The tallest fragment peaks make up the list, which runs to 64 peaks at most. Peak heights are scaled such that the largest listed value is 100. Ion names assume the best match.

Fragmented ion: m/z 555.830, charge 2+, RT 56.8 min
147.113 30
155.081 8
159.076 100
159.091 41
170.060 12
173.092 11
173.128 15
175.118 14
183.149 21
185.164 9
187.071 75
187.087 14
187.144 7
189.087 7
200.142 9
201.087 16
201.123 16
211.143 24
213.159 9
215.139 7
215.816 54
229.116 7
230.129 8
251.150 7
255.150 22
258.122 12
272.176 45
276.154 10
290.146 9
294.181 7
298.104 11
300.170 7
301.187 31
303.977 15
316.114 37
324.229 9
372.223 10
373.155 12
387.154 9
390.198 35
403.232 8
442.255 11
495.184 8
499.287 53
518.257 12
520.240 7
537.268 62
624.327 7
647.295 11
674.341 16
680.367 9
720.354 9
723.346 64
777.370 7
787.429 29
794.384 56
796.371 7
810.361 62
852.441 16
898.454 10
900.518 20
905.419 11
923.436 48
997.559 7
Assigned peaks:
m/z 147.113: y1 +K
m/z 674.341: y6
m/z 787.429: y7 +L
m/z 900.518: y8 +L
m/z 997.559: y9 +P
m/z 499.287: y9 2+
m/z 211.143: b2 +LP
m/z 324.229: b3 +L
m/z 201.123: y2-NH3
m/z 442.255: y8-NH3 2+
m/z 183.149: a2
Suggested sequence: LPLLQEAQAK
Posterior probability: 0.99
Mods: none
Elemental formula: C50H87N13O15
Explained intensity: 17%
Protein match: 5'-nucleotidase domain containing 3 (NT5DC3, F1MYW0)
Observed mass: 1109.645 Da

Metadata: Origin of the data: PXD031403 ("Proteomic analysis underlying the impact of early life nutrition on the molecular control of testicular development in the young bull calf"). The biological source of the sample is Bos taurus. Enzyme: trypsin. Spectra were acquired by HCD fragmentation; the instrument was Q Exactive.